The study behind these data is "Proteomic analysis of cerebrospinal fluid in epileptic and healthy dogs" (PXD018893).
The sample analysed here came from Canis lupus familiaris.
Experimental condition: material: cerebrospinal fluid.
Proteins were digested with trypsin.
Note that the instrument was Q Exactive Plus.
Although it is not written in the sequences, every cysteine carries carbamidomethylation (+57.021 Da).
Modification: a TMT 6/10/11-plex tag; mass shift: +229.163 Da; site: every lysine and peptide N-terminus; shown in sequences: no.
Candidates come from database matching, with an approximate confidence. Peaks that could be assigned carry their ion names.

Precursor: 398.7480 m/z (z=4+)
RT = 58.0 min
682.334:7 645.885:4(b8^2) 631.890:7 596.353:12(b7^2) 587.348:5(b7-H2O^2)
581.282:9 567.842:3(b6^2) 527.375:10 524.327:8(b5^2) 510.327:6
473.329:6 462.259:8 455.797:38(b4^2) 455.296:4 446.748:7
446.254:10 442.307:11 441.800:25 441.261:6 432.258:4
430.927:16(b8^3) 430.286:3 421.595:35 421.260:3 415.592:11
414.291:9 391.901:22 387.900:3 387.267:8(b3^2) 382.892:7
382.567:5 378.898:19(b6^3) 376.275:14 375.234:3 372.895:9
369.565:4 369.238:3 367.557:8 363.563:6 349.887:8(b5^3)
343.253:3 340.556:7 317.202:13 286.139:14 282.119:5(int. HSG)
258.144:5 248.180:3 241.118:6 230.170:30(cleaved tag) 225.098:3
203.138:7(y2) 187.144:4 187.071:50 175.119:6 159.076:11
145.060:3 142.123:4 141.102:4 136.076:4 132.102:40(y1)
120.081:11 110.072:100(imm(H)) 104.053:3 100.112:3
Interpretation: KVSHHSGVVAL (prob. 0.99)
PTMs: only the fixed ones | Elemental formula: C66[13C]8H124N18[15N]2O18 | Calculated monoisotopic mass: 1590.9612 Da | Bonds covered: 8 of 10